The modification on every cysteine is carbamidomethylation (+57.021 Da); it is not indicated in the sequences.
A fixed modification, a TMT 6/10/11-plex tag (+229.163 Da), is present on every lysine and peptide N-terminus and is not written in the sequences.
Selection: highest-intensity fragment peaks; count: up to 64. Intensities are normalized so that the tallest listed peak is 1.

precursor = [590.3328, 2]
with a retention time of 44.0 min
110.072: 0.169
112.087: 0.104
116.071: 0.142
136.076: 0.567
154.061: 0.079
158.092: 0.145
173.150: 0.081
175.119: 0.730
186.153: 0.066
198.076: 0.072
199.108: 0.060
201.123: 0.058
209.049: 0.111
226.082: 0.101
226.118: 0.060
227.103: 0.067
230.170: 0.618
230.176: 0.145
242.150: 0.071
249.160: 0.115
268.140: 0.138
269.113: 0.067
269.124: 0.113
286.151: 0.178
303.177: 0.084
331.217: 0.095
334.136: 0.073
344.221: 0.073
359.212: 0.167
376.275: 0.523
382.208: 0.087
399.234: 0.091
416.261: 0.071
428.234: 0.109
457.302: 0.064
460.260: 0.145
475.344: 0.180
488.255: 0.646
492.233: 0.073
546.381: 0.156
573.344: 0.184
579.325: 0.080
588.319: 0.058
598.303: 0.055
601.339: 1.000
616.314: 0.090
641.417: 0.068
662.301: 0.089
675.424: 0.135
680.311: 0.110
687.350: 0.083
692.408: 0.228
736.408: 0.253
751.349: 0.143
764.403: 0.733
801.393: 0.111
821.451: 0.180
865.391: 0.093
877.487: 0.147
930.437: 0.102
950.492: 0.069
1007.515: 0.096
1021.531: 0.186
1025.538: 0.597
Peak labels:
601.339: b3
764.403: b4
175.119: y1
488.255: b2
230.170: tag ion
136.076: Y immonium
736.408: a4
692.408: y5
573.344: a3
821.451: y6
286.151: y2-17
359.212: b1
877.487: b5
158.092: y1-17
460.260: a2
112.087: R-17 immonium
331.217: a1
399.234: y3-17
303.177: y2
579.325: y4
416.261: y3
242.150: internal LQ
Best candidate: EELYLQR (99%)
Chemical formula: C50[13C]4H87N12[15N]O16
Monoisotopic mass: 1178.6498 Da
Error: +1.0 ppm
Share of listed intensity explained: 56%
Bonds covered: 6 of 6
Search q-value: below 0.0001
From protein: Structural maintenance of chromosomes protein 4 (SMC4, Q9NTJ3)
Residues: 1100-1106
Probable second peptide in the scan: M(ox)DSTANEVEAVK [z=3] - y1 376.275, y2 475.344, b2 492.233, y3 546.381, y4 675.424, b4 680.311, b5 751.349, b6 865.391

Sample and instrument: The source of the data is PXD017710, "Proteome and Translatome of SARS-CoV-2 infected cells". The biological source of the sample is Homo sapiens. Sample conditions: run type: fraction series; material: cells; fraction: 2. The peptides come from proteins digested with trypsin. Acquired on Q Exactive HF with HCD.